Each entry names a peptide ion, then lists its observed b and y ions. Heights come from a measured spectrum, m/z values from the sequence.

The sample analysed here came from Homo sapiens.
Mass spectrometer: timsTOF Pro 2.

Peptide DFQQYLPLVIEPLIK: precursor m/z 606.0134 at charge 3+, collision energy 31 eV
263.103 48 b2
391.161 34 b3
470.334 61 y4
511.336 56 y9^2
519.220 61 b4
599.376 30 y5
682.283 48 b5
712.460 63 y6
777.469 20 y13^2
795.367 6 b6
811.529 37 y7
892.420 12 b7
924.613 43 y8
1005.504 33 b8
1021.666 100 y9
1297.813 18 y11

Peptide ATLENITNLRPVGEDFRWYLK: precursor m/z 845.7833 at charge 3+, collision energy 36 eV
415.219 73 b4
456.758 73 y6^2
529.262 73 b5
563.814 77 b10^2
607.304 28 y9^2
642.346 50 b6
839.957 61 y13^2
885.955 70 b16^2
896.978 52 y14^2
912.509 67 y6
947.502 60 y15^2
970.520 50 b9
1004.044 78 y16^2
1061.066 100 y17^2
1125.587 83 y18^2
1126.621 48 b10
1138.577 64 b19^2
1182.129 43 y19^2
1213.600 44 y9
1409.721 24 y11

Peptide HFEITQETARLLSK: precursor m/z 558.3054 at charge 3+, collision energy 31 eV
234.145 44 y2
285.135 54 b2
344.229 64 y6^2
378.687 43 b6^2
394.753 66 y7^2
414.177 40 b3
459.274 89 y8^2
460.313 19 y4
523.304 22 y9^2
527.261 30 b4
529.251 23 b9^2
573.828 50 y10^2
607.302 53 b10^2
616.414 41 y5
628.309 22 b5
630.370 42 y11^2
663.844 47 b11^2
687.451 66 y6
694.891 51 y12^2
720.386 100 b12^2
756.367 23 b6
763.902 42 b13^2
768.425 46 y13^2
788.499 46 y7
885.410 32 b7
917.541 31 y8
1045.600 9 y9
1146.648 36 y10

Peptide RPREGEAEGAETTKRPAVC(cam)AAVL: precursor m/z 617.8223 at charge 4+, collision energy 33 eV
231.170 4 y2
463.228 44 b8^2
527.257 100 b10^2
539.305 21 b4
591.779 75 b11^2
596.326 39 b5
642.302 41 b12^2
703.381 24 y7
756.874 9 b14^2
796.406 35 b7
883.451 29 b16^2
1053.507 38 b10
1084.037 39 b20^2
1119.556 36 b21^2
1182.550 17 b11

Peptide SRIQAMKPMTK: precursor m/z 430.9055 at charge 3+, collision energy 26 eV
357.224 94 b3
476.254 82 y4
485.283 69 b4
556.320 64 b5
572.802 100 b10^2
602.339 99 y10^2
687.361 91 b6
815.456 93 b7

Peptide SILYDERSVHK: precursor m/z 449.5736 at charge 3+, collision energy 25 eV
284.172 14 y2
314.207 12 b3
378.212 40 y6^2
435.725 25 y7^2
470.272 13 y4
477.271 9 b4
517.257 100 y8^2
573.799 54 y9^2
600.804 20 b10^2
626.373 18 y5
630.341 24 y10^2
755.416 4 y6
870.443 47 y7
964.473 6 b8
1033.506 19 y8
1063.542 6 b9
1146.590 7 y9